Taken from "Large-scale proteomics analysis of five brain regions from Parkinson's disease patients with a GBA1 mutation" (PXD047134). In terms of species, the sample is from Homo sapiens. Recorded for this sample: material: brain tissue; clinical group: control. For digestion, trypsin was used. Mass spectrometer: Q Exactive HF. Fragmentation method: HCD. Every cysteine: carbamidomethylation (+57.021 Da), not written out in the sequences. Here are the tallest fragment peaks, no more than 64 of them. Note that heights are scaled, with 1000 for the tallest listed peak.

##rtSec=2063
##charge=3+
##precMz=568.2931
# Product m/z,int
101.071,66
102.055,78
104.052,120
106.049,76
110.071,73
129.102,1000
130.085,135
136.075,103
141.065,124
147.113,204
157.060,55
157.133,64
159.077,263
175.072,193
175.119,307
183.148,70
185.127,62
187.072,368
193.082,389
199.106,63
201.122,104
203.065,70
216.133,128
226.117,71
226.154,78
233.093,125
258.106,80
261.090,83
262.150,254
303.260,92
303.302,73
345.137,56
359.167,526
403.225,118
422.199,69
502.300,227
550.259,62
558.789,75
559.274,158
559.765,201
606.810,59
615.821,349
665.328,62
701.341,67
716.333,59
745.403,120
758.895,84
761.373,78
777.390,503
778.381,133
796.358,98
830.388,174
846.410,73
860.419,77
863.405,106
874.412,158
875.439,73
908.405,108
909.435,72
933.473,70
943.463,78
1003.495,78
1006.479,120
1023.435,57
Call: GEASKPTTADN(deam)KVIDR
Match confidence: 0.55
Measured neutral mass: 1701.857 Da
Matched peaks: 175.119 (y1), 403.225 (y3), 502.300 (y4), 615.821 (y11²⁺), 758.895 (y14²⁺), 187.072 (b2), 258.106 (b3), 345.137 (b4), 558.789 (y10-NH3²⁺), 606.810 (y11-H2O²⁺), 159.077 (a2), 102.055 (E immonium)